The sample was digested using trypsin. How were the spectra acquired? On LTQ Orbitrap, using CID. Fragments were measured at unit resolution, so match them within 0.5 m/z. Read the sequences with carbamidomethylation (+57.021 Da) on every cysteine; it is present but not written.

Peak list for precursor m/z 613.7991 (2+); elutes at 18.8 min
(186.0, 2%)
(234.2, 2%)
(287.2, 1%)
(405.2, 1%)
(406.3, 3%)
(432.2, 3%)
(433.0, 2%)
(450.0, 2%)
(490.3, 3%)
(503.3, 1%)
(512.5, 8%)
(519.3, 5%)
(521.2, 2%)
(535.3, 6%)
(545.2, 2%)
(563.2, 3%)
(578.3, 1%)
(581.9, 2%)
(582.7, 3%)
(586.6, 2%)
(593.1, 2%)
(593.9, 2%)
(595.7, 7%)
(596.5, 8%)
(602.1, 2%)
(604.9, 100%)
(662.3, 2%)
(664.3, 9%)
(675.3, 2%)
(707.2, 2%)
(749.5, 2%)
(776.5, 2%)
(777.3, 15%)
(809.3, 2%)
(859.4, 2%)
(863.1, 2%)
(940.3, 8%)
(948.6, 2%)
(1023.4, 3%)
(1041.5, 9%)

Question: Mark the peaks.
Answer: 604.9 [prec-H2O++]; 777.3 [y(7)]; 664.3 [y(6)]; 1041.5 [y(9)]; 512.5 [y(9)-H2O++]; 940.3 [y(8)]; 432.2 [b(4)-H2O]; 563.2 [b(5)]; 1023.4 [y(9)-H2O]; 406.3 [y(4)]; 450.0 [b(4)]; 521.2 [y(9)++]; 234.2 [y(2)]

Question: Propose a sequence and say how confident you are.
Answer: ANTYLEETASK
Posterior probability: 99%

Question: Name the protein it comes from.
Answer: Endoglucanase (CLNEO_25840, A0A136WC24, Anaerotignum neopropionicum), residues 323 to 333.

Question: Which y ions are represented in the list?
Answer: y2, y4, y6, y7, y8 and y9.

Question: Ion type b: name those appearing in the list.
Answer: b4 and b5.